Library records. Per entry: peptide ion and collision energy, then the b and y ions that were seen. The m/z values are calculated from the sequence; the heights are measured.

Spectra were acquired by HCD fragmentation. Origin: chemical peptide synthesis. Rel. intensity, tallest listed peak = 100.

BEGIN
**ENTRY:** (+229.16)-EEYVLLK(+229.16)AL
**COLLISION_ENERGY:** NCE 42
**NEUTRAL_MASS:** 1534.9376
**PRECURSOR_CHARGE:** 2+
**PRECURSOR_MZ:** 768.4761
Peak	m/z	INTENSITY	label
1	359.213	66	b1
2	488.255	99	b2
3	560.397	48	y3
4	651.319	100	b3
5	667.410	30	b7^2
6	673.481	32	y4
7	702.929	6	b8^2
8	750.387	96	b4
9	786.565	26	y5
10	863.471	71	b5
11	885.633	9	y6
12	976.555	26	b6
13	1048.697	6	y7
END

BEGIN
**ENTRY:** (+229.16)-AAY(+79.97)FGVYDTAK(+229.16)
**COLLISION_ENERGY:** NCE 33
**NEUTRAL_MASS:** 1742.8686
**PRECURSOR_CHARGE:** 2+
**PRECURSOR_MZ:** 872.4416
Peak	m/z	INTENSITY	label
1	301.207	49	b1
2	372.244	24	b2
3	376.276	100	y1
4	447.313	28	y2
5	548.361	76	y3
6	615.274	21	b3
7	663.387	17	y4
8	762.343	16	b4
9	819.364	15	b5
10	826.451	36	y5
11	918.432	31	b6
12	925.519	10	y6
13	982.541	28	y7
14	1081.496	11	b7
15	1129.609	18	y8
16	1196.523	38	b8
17	1297.570	6	b9
18	1368.607	17	b10
19	1372.639	7	y9
20	1443.676	12	y10
END

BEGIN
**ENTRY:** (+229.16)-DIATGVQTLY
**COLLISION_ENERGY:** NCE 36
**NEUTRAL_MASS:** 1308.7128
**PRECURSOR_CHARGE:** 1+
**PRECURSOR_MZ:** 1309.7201
Peak	m/z	INTENSITY	label
1	182.081	1	y1
2	345.197	95	b1
3	458.281	66	b2
4	529.318	69	b3
5	630.366	40	b4
6	687.387	100	b5
7	786.456	42	b6
8	914.514	29	b7
9	1015.562	8	b8
10	1128.646	2	b9
END

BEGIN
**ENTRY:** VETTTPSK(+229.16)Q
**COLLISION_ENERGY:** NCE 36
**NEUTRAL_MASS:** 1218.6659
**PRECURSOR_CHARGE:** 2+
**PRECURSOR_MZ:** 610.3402
Peak	m/z	INTENSITY	label
1	147.076	3	y1
2	229.118	20	b2
3	330.166	4	b3
4	344.713	12	y4^2
5	504.334	6	y2
6	591.366	9	y3
7	688.419	100	y4
8	789.467	16	y5
9	890.514	9	y6
10	991.562	12	y7
END

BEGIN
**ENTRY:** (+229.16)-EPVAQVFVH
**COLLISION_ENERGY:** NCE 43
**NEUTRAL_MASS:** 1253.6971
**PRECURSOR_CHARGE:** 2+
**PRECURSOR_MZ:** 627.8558
Peak	m/z	INTENSITY	label
1	156.077	100	y1
2	255.145	11	y2
3	359.213	58	b1
4	402.214	2	y3
5	456.266	20	b2
6	555.334	60	b3
7	626.371	67	b4
8	754.430	86	b5
9	853.498	15	b6
10	1000.567	2	b7
END

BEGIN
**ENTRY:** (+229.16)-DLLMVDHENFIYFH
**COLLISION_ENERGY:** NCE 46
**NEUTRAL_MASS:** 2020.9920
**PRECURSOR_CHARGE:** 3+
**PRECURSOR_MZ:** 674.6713
Peak	m/z	INTENSITY	label
1	156.077	100	y1
2	303.145	11	y2
3	345.197	37	b1
4	458.281	36	b2
5	466.208	3	y3
6	527.284	15	b7^2
7	571.365	45	b3
8	591.805	14	b8^2
9	648.826	13	b9^2
10	702.406	26	b4
11	722.361	1	b10^2
12	801.474	7	b5
13	916.501	33	b6
END

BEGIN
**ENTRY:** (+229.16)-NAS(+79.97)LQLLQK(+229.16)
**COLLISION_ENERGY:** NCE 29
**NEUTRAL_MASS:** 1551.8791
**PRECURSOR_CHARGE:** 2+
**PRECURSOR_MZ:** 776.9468
Peak	m/z	INTENSITY	label
1	344.213	76	b1
2	376.276	100	y1
3	415.250	66	b2
4	486.326	6	y6^2
5	504.334	77	y2
6	582.249	7	b3
7	617.418	62	y3
8	695.333	3	b4
9	730.502	52	y4
10	823.391	17	b5
11	858.561	32	y5
12	936.475	12	b6
13	971.645	39	y6
14	1049.559	10	b7
15	1138.643	5	y7
16	1209.681	3	y8
END

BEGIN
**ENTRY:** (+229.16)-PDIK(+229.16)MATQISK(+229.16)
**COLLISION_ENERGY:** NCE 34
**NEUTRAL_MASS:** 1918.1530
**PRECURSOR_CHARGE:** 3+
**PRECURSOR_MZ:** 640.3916
Peak	m/z	INTENSITY	label
1	376.276	29	y1
2	442.250	100	b2
3	456.800	27	b4^2
4	463.308	66	y2
5	522.320	39	b5^2
6	555.334	11	b3
7	557.838	66	b6^2
8	576.392	36	y3
9	608.362	48	b7^2
10	672.391	66	b8^2
11	682.920	21	y8^2
12	704.450	24	y4
13	728.934	36	b9^2
14	739.462	98	y9^2
15	772.450	10	b10^2
16	796.976	7	y10^2
17	805.498	30	y5
18	876.535	17	y6
19	1007.576	11	y7
20	1114.669	3	b6
END

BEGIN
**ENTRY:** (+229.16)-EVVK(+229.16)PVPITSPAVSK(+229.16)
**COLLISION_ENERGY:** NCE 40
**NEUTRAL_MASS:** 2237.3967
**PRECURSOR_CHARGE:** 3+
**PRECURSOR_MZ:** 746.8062
Peak	m/z	INTENSITY	label
1	359.213	33	b1
2	365.737	3	y5^2
3	376.276	23	y1
4	457.807	73	b4^2
5	458.281	32	b2
6	463.308	51	y2
7	506.334	20	b5^2
8	555.868	100	b6^2
9	557.350	29	b3
10	562.376	27	y3
11	604.394	4	b7^2
12	633.413	16	y4
13	660.936	18	b8^2
14	711.460	7	b9^2
15	730.466	67	y5
16	754.976	6	b10^2
17	817.498	22	y6
18	839.021	3	b12^2
19	841.534	3	y12^2
20	914.608	22	b4
21	918.546	25	y7
22	1011.660	4	b5
23	1031.630	4	y8
24	1110.729	12	b6
25	1128.683	30	y9
26	1227.751	2	y10
27	1324.804	7	y11
END